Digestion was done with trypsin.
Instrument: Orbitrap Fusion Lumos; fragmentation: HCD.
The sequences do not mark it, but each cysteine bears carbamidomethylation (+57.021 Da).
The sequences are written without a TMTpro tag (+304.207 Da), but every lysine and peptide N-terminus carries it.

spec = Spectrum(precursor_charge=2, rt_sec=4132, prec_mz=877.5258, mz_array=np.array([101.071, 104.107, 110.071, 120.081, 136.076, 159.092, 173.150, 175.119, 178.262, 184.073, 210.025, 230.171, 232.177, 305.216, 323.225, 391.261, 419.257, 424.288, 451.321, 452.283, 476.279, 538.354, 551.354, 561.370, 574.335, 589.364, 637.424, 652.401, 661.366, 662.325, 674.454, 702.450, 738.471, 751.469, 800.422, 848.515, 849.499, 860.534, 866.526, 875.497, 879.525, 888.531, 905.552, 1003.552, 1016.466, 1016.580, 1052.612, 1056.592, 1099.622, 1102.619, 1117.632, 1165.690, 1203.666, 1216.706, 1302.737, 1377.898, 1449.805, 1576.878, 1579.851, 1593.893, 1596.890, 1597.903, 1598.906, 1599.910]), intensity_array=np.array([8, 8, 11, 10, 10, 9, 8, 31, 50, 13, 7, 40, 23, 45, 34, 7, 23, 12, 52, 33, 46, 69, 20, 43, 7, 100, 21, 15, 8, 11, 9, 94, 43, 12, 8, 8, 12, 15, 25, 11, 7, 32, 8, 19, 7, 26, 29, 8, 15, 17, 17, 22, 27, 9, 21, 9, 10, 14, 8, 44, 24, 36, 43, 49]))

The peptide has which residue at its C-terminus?
K, that is, lysine.

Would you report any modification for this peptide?
No modification to report.

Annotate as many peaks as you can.
451.32 y1
538.35 y2
637.42 y3
738.47 y4
866.53 y5
1052.61 y6
1165.69 y7
419.26 b1
476.28 b2
589.36 b3
702.45 b4
888.53 b5
1016.58 b6
1117.63 b7
1216.71 b8
848.52 y5-H2O
849.50 y5-NH3
1099.62 b7-H2O
391.26 a1
561.37 a3
674.45 a4
860.53 a5
101.07 imm(Q)
159.09 imm(W)
305.22 tag ion

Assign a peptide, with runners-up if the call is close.
* NGILWQTVSK - 0.99
Probably co-isolated: FVTVQTISGTGALR [z=2] - y1 175.12, b2 551.35, y6 574.34, b3 652.40, y7 661.37, b4 751.47, y9 875.50, b5 879.53, y10 1003.55, y11 1102.62, y12 1203.67, y13 1302.74